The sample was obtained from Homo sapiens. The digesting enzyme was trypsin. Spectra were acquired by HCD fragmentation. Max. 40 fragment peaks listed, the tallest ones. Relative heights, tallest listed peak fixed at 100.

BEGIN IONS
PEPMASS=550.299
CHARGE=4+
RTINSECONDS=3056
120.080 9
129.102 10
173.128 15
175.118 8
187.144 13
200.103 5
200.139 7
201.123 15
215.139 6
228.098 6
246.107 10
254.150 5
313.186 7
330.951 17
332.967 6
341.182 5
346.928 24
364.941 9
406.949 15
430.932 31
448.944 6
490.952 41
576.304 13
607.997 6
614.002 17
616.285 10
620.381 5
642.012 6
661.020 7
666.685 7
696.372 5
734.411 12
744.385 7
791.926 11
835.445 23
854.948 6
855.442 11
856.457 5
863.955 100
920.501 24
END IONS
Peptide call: LSGTLGSDNLRLQVKMYFR (very strong)
Chemical formula: C97H160N28O28S
Matched intensity: 60%
Bond coverage: 9 of 18
From protein: Interferon epsilon (IFNE, Q86WN2)
Position in protein: 131-149
Protein's organism: Homo sapiens
Neutral mass: 2197.167 Da
Order not fixed by the main ion series: L1-S2, G3-T4, N9-V14, M16-F18
Assignments: imm. F (120.08), a2 (173.13), y1 (175.12), int TL-CO (187.14), b2 (201.12), int TL (215.14), int SGT-H2O (228.10), int SGT (246.11), b4-H2O (341.18), y14+++ (576.30), y15+++ (614.00), y4 (616.29), y17+++ (666.69), y11++ (734.41), y5 (744.39), y12++ (791.93), y13++ (835.45), y14-H2O++ (854.95), y14-NH3++ (855.44), y14++ (863.96), y15++ (920.50)